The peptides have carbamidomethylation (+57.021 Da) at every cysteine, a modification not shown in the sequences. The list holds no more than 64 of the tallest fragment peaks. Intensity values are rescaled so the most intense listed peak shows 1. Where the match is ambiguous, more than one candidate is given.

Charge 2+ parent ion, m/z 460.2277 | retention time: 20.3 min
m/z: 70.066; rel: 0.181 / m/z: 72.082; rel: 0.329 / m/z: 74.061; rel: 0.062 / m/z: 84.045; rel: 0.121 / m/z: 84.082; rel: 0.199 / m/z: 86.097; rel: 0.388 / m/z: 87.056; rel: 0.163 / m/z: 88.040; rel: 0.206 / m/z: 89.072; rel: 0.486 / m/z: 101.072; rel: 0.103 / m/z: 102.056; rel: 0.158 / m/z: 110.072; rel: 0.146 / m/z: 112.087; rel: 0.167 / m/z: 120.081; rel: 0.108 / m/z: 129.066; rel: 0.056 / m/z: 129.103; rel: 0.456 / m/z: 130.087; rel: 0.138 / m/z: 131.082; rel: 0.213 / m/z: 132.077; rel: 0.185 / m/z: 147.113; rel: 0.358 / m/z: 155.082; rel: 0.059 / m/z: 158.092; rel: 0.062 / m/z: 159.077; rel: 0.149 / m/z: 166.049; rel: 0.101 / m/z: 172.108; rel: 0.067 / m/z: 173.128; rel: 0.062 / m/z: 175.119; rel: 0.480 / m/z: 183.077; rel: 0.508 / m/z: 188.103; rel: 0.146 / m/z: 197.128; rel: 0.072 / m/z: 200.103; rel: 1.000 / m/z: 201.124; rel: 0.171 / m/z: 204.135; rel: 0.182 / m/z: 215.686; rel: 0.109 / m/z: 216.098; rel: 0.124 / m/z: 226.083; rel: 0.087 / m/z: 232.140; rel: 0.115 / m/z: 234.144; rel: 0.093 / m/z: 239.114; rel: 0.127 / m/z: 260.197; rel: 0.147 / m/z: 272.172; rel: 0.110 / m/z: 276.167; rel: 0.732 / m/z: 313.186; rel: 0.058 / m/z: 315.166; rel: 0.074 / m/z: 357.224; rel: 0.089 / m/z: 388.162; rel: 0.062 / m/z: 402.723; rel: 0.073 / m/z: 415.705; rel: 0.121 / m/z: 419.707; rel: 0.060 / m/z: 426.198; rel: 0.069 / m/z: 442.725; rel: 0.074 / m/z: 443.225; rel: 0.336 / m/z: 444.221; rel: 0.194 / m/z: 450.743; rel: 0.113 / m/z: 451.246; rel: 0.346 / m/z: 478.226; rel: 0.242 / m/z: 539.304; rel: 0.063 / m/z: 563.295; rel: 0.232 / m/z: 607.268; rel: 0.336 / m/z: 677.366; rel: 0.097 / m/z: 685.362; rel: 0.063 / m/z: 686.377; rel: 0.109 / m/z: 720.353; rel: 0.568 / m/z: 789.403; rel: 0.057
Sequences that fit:
* AQLESDTR [almost certain]
Modifications: none | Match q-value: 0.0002 | Protein match: Enoyl-(Acyl carrier protein) reductase (Esi_0036_0144, D8LLF7) | Measured neutral mass: 918.441 Da
Peak identities:
- b2, 200.103
- y2, 276.167
- y6, 720.353
- b2-NH3, 183.077
- y1, 175.119
- immonium L/I, 86.097
- y5, 607.268
- y4, 478.226
- immonium D, 88.040
- immonium R-NH3, 112.087
- immonium E, 102.056
- y7-H2O++, 415.705
- immonium E-H2O, 84.045
- immonium Q, 101.072
- a2, 172.108
- immonium T, 74.061
- y1-NH3, 158.092
- b3, 313.186

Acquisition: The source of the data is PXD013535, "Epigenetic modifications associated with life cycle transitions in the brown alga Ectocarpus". The sample was obtained from Ectocarpus siliculosus. Sample details: strain: Ec32; material: histones from isolated nuclei; extract: acid-extracted histones, SDS-PAGE gel band, protease digest. Protein digestion was performed with trypsin. Acquisition details: instrument Q Exactive HF-X, fragmentation HCD.